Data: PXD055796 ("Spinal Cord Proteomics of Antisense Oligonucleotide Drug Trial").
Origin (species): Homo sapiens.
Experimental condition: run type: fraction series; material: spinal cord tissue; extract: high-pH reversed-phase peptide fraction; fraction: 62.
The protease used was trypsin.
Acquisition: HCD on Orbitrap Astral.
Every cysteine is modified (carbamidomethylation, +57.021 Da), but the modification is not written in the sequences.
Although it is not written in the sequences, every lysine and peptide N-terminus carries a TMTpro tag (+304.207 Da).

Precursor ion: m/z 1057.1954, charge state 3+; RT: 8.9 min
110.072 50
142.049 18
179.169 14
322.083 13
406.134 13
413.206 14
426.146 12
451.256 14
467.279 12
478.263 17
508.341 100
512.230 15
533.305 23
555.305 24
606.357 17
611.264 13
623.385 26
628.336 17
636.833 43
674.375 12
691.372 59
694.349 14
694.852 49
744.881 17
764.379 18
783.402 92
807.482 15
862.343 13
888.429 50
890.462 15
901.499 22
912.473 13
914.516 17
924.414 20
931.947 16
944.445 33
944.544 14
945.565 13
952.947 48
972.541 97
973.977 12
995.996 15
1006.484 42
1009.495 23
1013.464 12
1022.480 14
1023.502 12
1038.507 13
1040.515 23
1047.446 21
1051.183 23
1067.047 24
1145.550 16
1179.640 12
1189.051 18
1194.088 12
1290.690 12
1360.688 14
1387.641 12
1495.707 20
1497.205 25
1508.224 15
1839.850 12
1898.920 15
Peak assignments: 508.341 -> y2; 972.541 -> b7; 783.402 -> y4; 691.372 -> b4; 110.072 -> immonium H; 888.429 -> b14 2+; 952.947 -> b15 2+; 636.833 -> b9 2+; 944.445 -> b15-NH3 2+; 555.305 -> b8 2+; 1051.183 -> prec-H2O 3+; 1009.495 -> b16 2+; 901.499 -> b6; 744.881 -> b11 2+; 1022.480 -> y6-NH3; 944.544 -> a7; 694.349 -> b10 2+; 1194.088 -> b19 2+
Peptide call: NASNPLAHYDTTADEILQQCDGK - 0.99
Calculated mass: 3168.5643 Da; Matched intensity: 48%; Cleavages seen: 12 of 22; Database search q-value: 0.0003; Organism: Homo sapiens; Order not shown by the fragments: N1-N4, P5-L6, T12-D14, L17-Q19, C20-D21, G22-K23